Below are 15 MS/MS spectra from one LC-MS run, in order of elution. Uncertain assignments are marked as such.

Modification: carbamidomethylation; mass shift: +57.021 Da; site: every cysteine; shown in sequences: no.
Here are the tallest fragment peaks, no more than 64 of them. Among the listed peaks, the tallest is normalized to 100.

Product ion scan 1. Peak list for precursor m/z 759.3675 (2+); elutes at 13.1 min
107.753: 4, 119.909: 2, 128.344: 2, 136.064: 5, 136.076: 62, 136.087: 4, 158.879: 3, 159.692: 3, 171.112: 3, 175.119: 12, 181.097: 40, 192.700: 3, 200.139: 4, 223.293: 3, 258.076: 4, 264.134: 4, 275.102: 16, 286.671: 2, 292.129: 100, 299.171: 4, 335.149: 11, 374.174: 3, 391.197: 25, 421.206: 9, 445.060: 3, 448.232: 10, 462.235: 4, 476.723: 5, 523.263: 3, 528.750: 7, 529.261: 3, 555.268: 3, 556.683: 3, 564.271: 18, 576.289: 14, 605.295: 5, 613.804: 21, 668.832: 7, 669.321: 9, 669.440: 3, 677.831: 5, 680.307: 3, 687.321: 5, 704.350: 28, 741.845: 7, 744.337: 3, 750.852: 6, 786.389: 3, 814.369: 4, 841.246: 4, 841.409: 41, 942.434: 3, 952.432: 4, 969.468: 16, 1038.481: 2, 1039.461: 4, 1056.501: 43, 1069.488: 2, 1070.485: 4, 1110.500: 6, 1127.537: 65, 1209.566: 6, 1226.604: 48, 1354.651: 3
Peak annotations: none
Best match: unknown

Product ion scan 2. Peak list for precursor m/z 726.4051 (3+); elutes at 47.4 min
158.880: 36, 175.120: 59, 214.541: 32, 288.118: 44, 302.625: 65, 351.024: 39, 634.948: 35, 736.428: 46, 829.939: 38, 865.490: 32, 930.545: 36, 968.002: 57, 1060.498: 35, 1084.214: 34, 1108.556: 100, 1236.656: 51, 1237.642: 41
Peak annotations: {"1108.556": "y9+", "175.120": "y1+", "968.002": "y17++", "1236.656": "y10+", "736.428": "y6+", "288.118": "internal SEA"}
Best match: KLSEALAQVKDEQSYIVVR picked at isotope +1 [good]
Mods: none | Backbone bonds with an ion: 5 of 18 | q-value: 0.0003 | Protein's organism: Aspergillus brasiliensis

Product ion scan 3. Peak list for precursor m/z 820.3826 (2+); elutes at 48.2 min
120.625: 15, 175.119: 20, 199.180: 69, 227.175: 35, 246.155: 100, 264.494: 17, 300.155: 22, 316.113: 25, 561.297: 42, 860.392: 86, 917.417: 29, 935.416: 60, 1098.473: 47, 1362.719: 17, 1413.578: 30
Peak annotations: {"246.155": "y2+", "860.392": "y7-H2O+", "199.180": "a2+", "935.416": "y8+", "1098.473": "y9+", "561.297": "y5+", "227.175": "b2+", "1413.578": "y12+", "917.417": "y8-H2O+", "316.113": "internal ADE", "300.155": "internal LAD", "175.119": "y1+"}
Best match: LLADEYGW[+15.9949]DVTDAR [tentative]

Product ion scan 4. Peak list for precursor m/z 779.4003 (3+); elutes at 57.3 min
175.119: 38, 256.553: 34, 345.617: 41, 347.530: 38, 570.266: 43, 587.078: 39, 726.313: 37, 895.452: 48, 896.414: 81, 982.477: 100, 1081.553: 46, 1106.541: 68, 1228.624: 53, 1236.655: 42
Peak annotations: {"982.477": "y9+", "896.414": "b8+", "1106.541": "b10+", "1228.624": "y11+", "895.452": "y8+", "1081.553": "y10+", "570.266": "b5+"}
Best match: GIDFHPTQPLFVSGGDDYKIK picked at isotope +2 [good]
Mods: none | Backbone bonds with an ion: 6 of 20 | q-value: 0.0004 | Protein's organism: Aspergillus brasiliensis

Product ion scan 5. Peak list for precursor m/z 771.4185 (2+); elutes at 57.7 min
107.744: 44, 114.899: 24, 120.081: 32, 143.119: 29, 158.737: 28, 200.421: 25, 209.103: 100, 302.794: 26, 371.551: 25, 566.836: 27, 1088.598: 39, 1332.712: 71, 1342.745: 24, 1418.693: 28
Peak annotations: {"209.103": "b2+", "1332.712": "y12+", "1088.598": "y10+", "120.081": "immonium F"}
Best match: AHPFPYAIVAGIER picked at isotope +1 [tentative]

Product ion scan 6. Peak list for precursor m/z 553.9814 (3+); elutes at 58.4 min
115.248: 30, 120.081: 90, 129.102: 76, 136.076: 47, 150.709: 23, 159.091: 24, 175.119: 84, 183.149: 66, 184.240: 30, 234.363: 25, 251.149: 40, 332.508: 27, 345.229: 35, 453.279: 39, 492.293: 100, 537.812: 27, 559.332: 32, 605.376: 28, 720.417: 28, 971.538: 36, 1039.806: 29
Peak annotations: {"492.293": "y4+", "120.081": "immonium F", "175.119": "y1+", "453.279": "b5+", "345.229": "y3+", "605.376": "y5+"}
Best match: KGGPLTVTDANLFLGR picked at isotope +1 [good]
Mods: none | Backbone bonds with an ion: 5 of 15 | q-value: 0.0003

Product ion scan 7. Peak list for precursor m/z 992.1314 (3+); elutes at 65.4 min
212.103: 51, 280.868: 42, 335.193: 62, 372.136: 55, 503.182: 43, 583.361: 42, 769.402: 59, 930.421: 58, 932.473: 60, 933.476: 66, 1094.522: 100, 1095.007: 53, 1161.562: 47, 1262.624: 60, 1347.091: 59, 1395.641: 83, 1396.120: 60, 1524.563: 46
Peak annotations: {"1094.522": "y20++", "1395.641": "y25++", "933.476": "y8+ M+1", "335.193": "y3+", "1262.624": "y12+", "932.473": "y8+", "769.402": "y7+", "1347.091": "y24++", "1161.562": "y11+"}
Best match: ALPN[+0.9840]CMVWRPADGNETSAAYYSALTSK [speculative] / ALPNCMVWRPADGN[+0.9840]ETSAAYYSALTSK [speculative] / ALPNCMVWRPADGNETSAAYYSALTSK picked at isotope +1 [speculative]

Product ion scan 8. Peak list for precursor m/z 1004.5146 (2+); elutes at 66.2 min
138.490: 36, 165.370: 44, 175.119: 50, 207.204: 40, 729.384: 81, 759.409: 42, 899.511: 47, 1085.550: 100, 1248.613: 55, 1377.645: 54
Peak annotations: {"1085.550": "y10+", "729.384": "y6+", "1248.613": "y11+", "1377.645": "y12+", "175.119": "y1+", "759.409": "b7+"}
Best match: GLAQFLEYGAIDKAPEER picked at isotope +1 [good]
Mods: none | Backbone bonds with an ion: 5 of 17 | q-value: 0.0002 | Protein's organism: Aspergillus brasiliensis

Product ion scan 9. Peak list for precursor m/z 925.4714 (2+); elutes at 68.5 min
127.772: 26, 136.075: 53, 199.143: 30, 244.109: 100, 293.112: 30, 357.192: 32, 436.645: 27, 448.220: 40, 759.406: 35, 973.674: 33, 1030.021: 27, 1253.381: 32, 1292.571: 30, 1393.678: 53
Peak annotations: {"244.109": "b2+", "136.075": "immonium Y", "1393.678": "y13+", "759.406": "y7+", "357.192": "b3+"}
Best match: GWIVPAYTMAPNSNSLK picked at isotope +1 [good]
Mods: none | Backbone bonds with an ion: 4 of 16 | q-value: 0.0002 | Protein's organism: Aspergillus brasiliensis

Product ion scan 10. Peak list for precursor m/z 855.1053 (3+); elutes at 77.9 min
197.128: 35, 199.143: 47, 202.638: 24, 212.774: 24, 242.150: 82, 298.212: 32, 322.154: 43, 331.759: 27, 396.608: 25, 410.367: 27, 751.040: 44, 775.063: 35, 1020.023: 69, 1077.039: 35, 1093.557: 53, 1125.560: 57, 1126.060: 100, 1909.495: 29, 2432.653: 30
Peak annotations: {"1126.060": "y21++ M+1", "242.150": "b3+", "1125.560": "y21++", "1093.557": "y21-CH4SO++", "322.154": "y2+", "1077.039": "y20++", "298.212": "internal LAL"}
Best match: AAVAPDGNGGIYLALLTSGVREDM[+15.9949]R picked at isotope +1 [tentative]

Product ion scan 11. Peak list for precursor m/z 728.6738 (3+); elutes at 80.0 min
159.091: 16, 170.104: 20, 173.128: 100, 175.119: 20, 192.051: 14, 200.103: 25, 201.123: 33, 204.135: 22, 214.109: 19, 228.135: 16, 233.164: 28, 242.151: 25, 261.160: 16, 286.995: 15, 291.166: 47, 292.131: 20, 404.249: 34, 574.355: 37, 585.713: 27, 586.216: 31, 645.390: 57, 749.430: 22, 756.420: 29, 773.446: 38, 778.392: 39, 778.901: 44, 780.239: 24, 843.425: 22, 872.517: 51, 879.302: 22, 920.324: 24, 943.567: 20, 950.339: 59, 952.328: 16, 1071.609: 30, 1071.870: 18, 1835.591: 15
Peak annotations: {"173.128": "a2+", "950.339": "b9+", "645.390": "y7+", "872.517": "y9+", "291.166": "y3+", "773.446": "y8+", "574.355": "y6+", "404.249": "y4+", "201.123": "b2+", "1071.609": "y12+", "756.420": "y8-NH3+", "242.151": "internal AVA", "200.103": "internal QA", "780.239": "b7+", "879.302": "b8+", "204.135": "y2+", "943.567": "y10+", "292.131": "internal AYG", "228.135": "internal IN"}
Best match: SINPDEAVAYGAAVQAGILSGK with an iron(III) ion in place of three protons (+52.911 Da) (unlocalised) [good]
Protein's organism: Aspergillus brasiliensis

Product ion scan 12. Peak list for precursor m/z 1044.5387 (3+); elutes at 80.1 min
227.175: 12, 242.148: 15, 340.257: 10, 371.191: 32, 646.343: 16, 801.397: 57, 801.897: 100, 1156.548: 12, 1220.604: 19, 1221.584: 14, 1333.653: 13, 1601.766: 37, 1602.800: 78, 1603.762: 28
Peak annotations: {"801.897": "y15-NH3++ M+1", "801.397": "y15-NH3++", "1220.604": "y11+", "646.343": "y6+", "1333.653": "y12+", "227.175": "b2+", "340.257": "b3+"}
Best match: ILISPDGDITVTNDGATILGQM[+15.9949]EITNNVAK picked at isotope +2 [tentative]

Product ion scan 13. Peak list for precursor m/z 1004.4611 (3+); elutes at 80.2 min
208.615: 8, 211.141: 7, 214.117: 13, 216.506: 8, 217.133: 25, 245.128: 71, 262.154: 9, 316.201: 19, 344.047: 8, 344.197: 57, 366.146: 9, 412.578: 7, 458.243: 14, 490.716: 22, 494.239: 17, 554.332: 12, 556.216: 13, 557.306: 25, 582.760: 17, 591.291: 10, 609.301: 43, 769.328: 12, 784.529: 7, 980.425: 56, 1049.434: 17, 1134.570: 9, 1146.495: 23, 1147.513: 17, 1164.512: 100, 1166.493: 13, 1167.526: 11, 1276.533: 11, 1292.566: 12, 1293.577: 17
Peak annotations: {"1164.512": "y9+", "245.128": "internal PF", "344.197": "internal VPF", "980.425": "y7+", "609.301": "y4+", "557.306": "b5+", "217.133": "internal PF-CO", "1146.495": "y9-H2O+", "490.716": "y7++", "1049.434": "y8-H2O+", "494.239": "y3-H2O+", "582.760": "y9++", "458.243": "b4+", "214.117": "b2+", "556.216": "internal PSPNC", "554.332": "internal PFVPI", "769.328": "y5+", "1276.533": "y10-NH3+", "591.291": "y4-H2O+", "366.146": "internal W[+15.9949]Y"}
Best match: NVPFVPISGFNGDNM[+15.9949]LEPSPNCPW[+15.9949]YK [speculative]

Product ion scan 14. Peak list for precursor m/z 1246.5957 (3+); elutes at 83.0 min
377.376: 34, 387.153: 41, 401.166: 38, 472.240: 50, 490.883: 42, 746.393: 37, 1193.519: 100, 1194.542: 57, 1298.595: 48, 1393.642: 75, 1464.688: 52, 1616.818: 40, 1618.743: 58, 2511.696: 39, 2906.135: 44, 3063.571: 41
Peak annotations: {"1193.519": "y10+", "1393.642": "y12+", "1618.743": "y30++", "1464.688": "y13+", "401.166": "b4+", "746.393": "y6+"}
Best match: LGDDVDLETIAAETHGYVGSDLASLCSEAAMQQIR picked at isotope +2 [tentative]

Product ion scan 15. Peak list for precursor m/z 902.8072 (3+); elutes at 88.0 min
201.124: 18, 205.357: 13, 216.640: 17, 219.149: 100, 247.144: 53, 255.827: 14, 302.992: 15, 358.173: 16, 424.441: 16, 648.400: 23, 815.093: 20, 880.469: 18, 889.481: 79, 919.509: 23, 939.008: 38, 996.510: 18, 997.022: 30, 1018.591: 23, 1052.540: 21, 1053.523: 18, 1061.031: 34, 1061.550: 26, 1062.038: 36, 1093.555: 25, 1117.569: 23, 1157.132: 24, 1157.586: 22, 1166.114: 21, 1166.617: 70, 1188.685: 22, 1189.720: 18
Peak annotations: none
Best match: unknown

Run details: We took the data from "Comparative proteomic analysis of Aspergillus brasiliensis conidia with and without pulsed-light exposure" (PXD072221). Source organism: Aspergillus brasiliensis CBS 101740. Protease used: trypsin. Instrument = Q Exactive HF.